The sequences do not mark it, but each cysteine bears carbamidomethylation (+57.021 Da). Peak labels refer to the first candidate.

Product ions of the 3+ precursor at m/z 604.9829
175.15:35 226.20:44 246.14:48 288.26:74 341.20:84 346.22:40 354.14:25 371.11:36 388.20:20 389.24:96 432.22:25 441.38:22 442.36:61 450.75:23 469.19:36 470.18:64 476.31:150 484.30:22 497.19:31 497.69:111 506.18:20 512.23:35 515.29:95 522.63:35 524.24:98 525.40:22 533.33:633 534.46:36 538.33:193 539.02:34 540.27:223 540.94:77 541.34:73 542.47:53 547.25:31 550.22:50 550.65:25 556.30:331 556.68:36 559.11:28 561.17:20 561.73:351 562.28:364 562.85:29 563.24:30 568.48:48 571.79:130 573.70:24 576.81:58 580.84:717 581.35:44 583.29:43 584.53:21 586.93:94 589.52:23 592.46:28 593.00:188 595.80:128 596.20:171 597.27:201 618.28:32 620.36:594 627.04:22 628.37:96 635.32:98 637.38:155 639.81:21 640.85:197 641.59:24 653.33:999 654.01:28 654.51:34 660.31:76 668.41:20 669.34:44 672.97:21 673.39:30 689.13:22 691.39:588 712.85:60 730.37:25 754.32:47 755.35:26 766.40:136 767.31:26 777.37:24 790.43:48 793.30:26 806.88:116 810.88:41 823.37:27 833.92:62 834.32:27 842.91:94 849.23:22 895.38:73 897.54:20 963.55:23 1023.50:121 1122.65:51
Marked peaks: y1 at 175.15 | y2 at 288.26 | y3 at 389.24 | y4 at 476.31 | y5 at 533.33 | y6 at 620.36 | y7 at 691.39 | y8 at 790.43 | y10^2+ at 524.24 | y11^2+ at 580.84 | y12^2+ at 637.38 | y13^2+ at 672.97 | y14^2+ at 730.37 | y16^2+ at 842.91 | b3 at 226.20 | b4 at 354.14 | b5 at 469.19 | b6 at 540.27 | b7 at 653.33 | b8 at 766.40 | b9 at 895.38 | b10 at 1023.50 | b11 at 1122.65 | b11^2+ at 562.28 | b12^2+ at 597.27 | b13^2+ at 640.85 | y11-H2O^2+ at 571.79 | y12-H2O^2+ at 628.37 | b7-H2O at 635.32 | y5-H2O or y10-H2O^2+ at 515.29 | y5 13C at 534.46 | b8 13C at 767.31
Best hit: GAPQDAIIEQVASGSTLR (secure, 99%)
Formula: C76H129N23O28; Calculated monoisotopic mass: 1811.9377 Da; Error: -6.0 ppm

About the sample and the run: The analysed material came from Prymnesium parvum. Digest: trypsin. MS instrument: Orbitrap Fusion | fragmentation: CID. Fragment masses are of low resolution, good to about 0.5 m/z.